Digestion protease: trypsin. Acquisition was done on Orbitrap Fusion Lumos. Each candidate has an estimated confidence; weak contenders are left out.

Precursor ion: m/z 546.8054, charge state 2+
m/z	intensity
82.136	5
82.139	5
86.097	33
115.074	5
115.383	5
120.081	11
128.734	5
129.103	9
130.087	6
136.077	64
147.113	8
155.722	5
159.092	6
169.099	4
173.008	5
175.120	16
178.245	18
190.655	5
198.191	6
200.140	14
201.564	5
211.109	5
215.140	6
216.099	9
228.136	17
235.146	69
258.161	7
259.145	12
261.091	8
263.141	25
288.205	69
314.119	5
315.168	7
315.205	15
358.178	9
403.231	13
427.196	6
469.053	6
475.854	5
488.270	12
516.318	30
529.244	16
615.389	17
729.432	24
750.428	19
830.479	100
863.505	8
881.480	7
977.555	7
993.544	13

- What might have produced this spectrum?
  VYTNVIDLR (prob. 99%)

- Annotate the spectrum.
  175.120 y1 +R, 288.205 y2 +L, 403.231 y3 +D, 516.318 y4 +I, 615.389 y5 +V, 729.432 y6 +N, 830.479 y7 +T, 993.544 y8 +Y, 263.141 b2 +VY, 488.270 y8-H2O++, 235.146 a2, 216.099 internal TN, 315.168 internal TNV, 86.097 imm(L/I), 136.077 imm(Y)

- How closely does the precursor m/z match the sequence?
  The deviation from the calculated m/z of 546.8060 is -1.2 ppm.

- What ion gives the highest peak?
  Peak at m/z 830.479, assigned y7: the last 7 residues (TNVIDLR), charge 1+.

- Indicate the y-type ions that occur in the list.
  y1, y2, y3, y4, y5, y6, y7 and y8.

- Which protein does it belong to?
  Protein QmcA (CTM62_08625, A0A2D3L865), residues 70 to 78 (shared; other genes: 1).